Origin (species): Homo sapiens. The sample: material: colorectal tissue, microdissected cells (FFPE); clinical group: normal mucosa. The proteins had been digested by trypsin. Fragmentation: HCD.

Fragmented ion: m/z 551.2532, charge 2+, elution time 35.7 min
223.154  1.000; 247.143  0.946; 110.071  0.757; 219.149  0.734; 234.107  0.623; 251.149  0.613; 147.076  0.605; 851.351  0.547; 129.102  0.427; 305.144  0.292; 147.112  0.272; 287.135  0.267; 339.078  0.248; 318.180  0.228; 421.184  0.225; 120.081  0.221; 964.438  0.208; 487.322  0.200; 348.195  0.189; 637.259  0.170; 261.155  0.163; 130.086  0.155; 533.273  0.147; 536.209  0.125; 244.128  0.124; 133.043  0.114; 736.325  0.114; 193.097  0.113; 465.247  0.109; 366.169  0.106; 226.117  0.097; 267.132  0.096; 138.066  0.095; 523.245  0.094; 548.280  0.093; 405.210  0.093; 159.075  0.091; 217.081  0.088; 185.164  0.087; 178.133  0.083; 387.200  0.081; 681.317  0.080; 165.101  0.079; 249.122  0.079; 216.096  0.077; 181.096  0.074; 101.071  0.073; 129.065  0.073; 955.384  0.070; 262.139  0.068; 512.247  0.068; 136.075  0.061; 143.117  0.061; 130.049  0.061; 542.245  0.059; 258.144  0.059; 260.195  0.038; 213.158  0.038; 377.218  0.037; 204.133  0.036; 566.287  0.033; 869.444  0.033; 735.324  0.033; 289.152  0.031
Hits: {"HIDVTN(deam)C(cam)NK": 0.99}
Molecular formula: C44H72N14O17S; Precursor mass error: -0.2 ppm; Matched intensity: 44%; Bond coverage: 8 of 8; Protein: NXPE family member 1 (NXPE1, Q8N323); Species: Homo sapiens; Neutral mass: 1100.492 Da
Peak identities: imm. H (110.07) | y1-H2O (129.10) | y1-NH3 (130.09) | imm. C(cam) (133.04) | y1 (147.11) | a2 (223.15) | y2-NH3 (244.13) | b2 (251.15) | y2 (261.16) | y3 (421.18) | b4 (465.25) | y4 (536.21) | precursor-H2O++ (542.25) | b5-H2O (548.28) | b5 (566.29) | y5 (637.26) | b6 (681.32) | y6 (736.33) | y7 (851.35) | b8 (955.38) | y8 (964.44)